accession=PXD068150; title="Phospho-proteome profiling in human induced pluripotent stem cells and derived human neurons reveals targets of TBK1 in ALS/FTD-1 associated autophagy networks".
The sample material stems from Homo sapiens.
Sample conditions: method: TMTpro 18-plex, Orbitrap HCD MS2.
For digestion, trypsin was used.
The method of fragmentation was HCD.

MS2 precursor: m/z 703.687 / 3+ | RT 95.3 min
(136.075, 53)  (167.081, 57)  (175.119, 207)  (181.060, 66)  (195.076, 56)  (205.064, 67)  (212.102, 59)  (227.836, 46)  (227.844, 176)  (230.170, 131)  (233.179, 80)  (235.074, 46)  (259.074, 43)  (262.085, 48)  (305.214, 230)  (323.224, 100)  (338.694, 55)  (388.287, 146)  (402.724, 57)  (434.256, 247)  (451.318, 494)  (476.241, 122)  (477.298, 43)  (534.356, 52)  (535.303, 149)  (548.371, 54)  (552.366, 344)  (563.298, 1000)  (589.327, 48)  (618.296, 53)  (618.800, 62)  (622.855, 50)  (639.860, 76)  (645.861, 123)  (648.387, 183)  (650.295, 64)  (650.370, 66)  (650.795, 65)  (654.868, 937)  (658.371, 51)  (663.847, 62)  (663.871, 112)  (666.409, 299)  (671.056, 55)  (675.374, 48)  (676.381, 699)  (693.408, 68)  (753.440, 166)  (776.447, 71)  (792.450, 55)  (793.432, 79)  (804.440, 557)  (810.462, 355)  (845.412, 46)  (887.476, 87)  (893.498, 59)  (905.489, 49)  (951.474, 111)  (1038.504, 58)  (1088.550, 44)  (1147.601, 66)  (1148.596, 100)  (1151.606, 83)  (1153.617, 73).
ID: (tmtpro)-EEIQM(ox)SNM(ox)GSNTK(tmtpro) (prob. 0.99)
PTMs: a TMTpro tag on the N-terminus, oxidation on M5, oxidation on M8 and a TMTpro tag on K13
Chemical formula: C73[13C]14H147N19[15N]4O32S2
Calculated mass: 2108.0375 Da
Explained intensity: 59%
Cleavages seen: 11 of 12
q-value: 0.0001
Observed mass: 2108.039 Da
Order not shown by the fragments: N7-M8
Peak identities: 205.064 (int. M(ox)G), 235.074 (int. M(ox)S), 262.085 (int. NM(ox)), 305.214 (whole tag), 434.256 (b1), 451.318 (y1), 534.356 (y2-H2O), 535.303 (a2), 552.366 (y2), 563.298 (b2), 648.387 (a3), 658.371 (b3-H2O), 666.409 (y3), 676.381 (b3), 753.440 (y4), 776.447 (a4), 792.450 (y5-H2O), 793.432 (y5-NH3), 804.440 (b4), 810.462 (y5), 887.476 (b5-CH4SO), 893.498 (y6-CH4SO), 951.474 (b5), 1038.504 (b6), 1088.550 (b7-CH4SO)